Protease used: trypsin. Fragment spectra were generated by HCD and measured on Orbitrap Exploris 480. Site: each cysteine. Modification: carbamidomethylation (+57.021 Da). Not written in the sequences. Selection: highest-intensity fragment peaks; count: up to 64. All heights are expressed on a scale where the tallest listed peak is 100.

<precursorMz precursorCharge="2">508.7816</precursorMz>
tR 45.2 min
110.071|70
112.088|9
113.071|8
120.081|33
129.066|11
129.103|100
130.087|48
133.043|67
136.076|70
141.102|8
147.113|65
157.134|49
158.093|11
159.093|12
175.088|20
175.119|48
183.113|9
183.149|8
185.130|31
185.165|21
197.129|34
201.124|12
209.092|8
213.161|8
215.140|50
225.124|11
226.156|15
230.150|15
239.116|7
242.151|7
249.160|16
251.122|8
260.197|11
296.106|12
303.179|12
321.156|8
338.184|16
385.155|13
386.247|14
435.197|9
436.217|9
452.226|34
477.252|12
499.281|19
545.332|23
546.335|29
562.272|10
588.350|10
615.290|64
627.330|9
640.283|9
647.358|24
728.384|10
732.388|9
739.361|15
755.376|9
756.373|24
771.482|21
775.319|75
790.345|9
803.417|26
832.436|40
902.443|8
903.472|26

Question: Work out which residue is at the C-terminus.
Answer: K (lysine).

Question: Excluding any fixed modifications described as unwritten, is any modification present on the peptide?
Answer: No, there is none to report.

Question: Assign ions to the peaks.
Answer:
147.113	y1 +K
477.252	y4 +CAV
647.358	y6 +GL
832.436	y8 +GQ
903.472	y9 +A
185.130	b2 +LA
242.151	b3 +G
129.103	y1-H2O
130.087	y1-NH3
157.134	a2
133.043	imm. C(cam)

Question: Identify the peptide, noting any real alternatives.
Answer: LAGQGLCAVK
Conf.: 99%
Also possible: none

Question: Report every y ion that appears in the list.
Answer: y1, y4, y6, y8 and y9.

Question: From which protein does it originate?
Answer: Cytosolic Fe-S cluster assembly factor NUBP2 homolog (A0A8R1WP51), residues 227 to 236.

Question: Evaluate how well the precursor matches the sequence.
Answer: +0.2 ppm, based on a calculated m/z of 508.7815.

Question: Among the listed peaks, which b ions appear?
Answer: b2 and b3.